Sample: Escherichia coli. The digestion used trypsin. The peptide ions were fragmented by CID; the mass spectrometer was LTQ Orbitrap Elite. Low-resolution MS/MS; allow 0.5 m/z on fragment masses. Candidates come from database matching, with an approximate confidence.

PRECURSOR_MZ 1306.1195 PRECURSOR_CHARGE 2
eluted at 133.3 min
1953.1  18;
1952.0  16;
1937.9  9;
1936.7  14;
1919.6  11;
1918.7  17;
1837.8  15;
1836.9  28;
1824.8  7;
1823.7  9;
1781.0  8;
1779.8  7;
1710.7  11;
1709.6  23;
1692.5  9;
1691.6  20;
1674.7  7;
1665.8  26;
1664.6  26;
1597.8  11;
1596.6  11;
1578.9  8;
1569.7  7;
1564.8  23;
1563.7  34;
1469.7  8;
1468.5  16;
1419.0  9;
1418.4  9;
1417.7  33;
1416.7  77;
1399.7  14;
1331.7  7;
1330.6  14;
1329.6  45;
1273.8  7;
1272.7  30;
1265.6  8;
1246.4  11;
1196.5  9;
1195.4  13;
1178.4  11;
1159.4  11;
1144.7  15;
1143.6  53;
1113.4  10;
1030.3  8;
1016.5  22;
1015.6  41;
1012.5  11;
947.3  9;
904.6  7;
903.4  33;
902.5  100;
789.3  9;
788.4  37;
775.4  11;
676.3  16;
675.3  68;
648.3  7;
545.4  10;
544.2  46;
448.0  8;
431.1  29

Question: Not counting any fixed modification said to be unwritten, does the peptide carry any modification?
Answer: Yes. Modification entry: carbamidomethylation on C6.

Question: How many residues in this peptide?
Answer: 23 amino acid residues.

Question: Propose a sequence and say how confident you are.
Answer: EVASLC(cam)DGDTFSGEQLNLMLQQR (confident)

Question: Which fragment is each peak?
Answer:
y3	431.1
y4	544.2
y4+i	545.4
y5	675.3
y5+i	676.3
b7	775.4
y6	788.4
y6+i	789.3
y7	902.5
y7+i	903.4
b9	947.3
y8	1015.6
y8+i	1016.5
b10-H2O	1030.3
y19^2	1113.4
y9	1143.6
y9+i	1144.7
b11	1195.4
b11+i	1196.5
y10	1272.7
y10+i	1273.8
y11	1329.6
y11+i	1330.6
y12-NH3	1399.7
y12	1416.7
y12+i	1417.7
b14	1468.5
y13	1563.7
y13+i	1564.8
b15	1596.6
b15+i	1597.8
b16-H2O	1691.6
b16-H2O+i	1692.5
b16	1709.6
b16+i	1710.7
y15	1779.8
b17	1823.7
b17+i	1824.8
y16	1836.9
y16+i	1837.8
b18	1936.7
b18+i	1937.9
y17	1952.0
y17+i	1953.1

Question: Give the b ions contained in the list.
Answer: b7, b9, b11, b14, b15, b16, b17 and b18.